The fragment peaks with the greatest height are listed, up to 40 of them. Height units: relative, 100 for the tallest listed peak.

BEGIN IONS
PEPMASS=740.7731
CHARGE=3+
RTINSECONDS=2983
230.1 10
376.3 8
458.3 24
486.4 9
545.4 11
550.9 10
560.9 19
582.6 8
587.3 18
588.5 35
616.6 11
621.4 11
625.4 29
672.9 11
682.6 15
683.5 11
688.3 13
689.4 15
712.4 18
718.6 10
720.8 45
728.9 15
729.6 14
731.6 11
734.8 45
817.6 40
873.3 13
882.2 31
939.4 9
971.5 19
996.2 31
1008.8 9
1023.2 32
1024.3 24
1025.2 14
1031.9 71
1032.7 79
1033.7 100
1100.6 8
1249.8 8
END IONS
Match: no peptide assigned
Observed mass: 2219.297 Da

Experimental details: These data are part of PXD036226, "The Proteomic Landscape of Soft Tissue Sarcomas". The analysed material came from Homo sapiens. The sample: material: formalin-fixed paraffin-embedded tumour tissue; clinical group: soft tissue sarcoma; mixed: 10 sarcoma patient samples plus pooled reference; fraction: high-pH fraction 04. Cleaved with trypsin. Instrument used: Orbitrap Fusion Lumos. Fragmentation used: CID. Fragment masses are of low resolution, good to about 0.5 m/z.